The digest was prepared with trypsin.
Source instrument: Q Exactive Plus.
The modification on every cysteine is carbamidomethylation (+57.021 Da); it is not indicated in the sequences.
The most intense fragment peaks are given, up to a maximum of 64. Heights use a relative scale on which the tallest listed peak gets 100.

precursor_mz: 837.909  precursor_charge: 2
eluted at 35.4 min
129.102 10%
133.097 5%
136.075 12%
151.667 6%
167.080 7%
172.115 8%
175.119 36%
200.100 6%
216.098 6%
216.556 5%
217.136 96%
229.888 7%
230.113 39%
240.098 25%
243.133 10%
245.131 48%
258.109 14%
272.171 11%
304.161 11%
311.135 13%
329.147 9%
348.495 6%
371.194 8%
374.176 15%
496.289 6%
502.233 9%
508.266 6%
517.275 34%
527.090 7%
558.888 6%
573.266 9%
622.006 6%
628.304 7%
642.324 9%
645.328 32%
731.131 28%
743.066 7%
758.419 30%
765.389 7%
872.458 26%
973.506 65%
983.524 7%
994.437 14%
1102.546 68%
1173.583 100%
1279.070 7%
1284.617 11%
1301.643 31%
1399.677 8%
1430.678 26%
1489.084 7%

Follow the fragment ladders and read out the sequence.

The precursor ion (m/z 837.909, charge 2+) has a neutral mass of 1673.803 Da.

y series, C-terminal end first, starting from the mass of water plus a proton (19.018):
y1 175.119: +156.101 = R
y2 304.161: +129.042 = E
y4 517.275: +213.114 = tentatively G + R, or N + V, order unknown
y5 645.328: +128.053 = Q
y6 758.419: +113.091 = L/I
y7 872.458: +114.039 = N
y8 973.506: +101.048 = T
y9 1102.546: +129.040 = E
y10 1173.583: +71.037 = A
y11 1301.643: +128.060 = Q
y12 1430.678: +129.035 = E
MH+ - last y ion: 244.13 = tentatively F + P, or L/I + M, order unknown

b fragments, read from the N-terminus, starting with one proton (1.007):
b2 245.131: +244.124 = tentatively F + P, or L/I + M, order unknown
b3 374.176: +129.045 = E
b4 502.233: +128.057 = Q
b5 573.266: +71.033 = A

The steps fix <244.124>EQAETNLQ<213.114>ER, where a mass stands for residues that they leave open. Read L as L or I.

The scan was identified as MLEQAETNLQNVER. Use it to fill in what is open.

244.124 Da is ML, whose residues add up to 244.125.
213.114 Da is NV, whose residues add up to 213.111.
Calculated mass 1673.804 Da; observed 1673.803 Da.

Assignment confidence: near certain
Explained peaks: 175.12 y1, 216.10 int. TN, 217.14 a2, 230.11 int. EQ-CO, 240.10 int. EQ-H2O, 243.13 int. LE, 245.13 b2, 258.11 int. EQ, 304.16 y2, 311.14 int. EQA-H2O, 329.15 int. EQA, 371.19 int. LEQ, 374.18 b3, 502.23 b4, 517.28 y4, 573.27 b5, 628.30 y5-NH3, 642.32 y11-H2O++, 645.33 y5, 758.42 y6, 872.46 y7, 973.51 y8, 1102.55 y9, 1173.58 y10, 1284.62 y11-NH3, 1301.64 y11, 1430.68 y12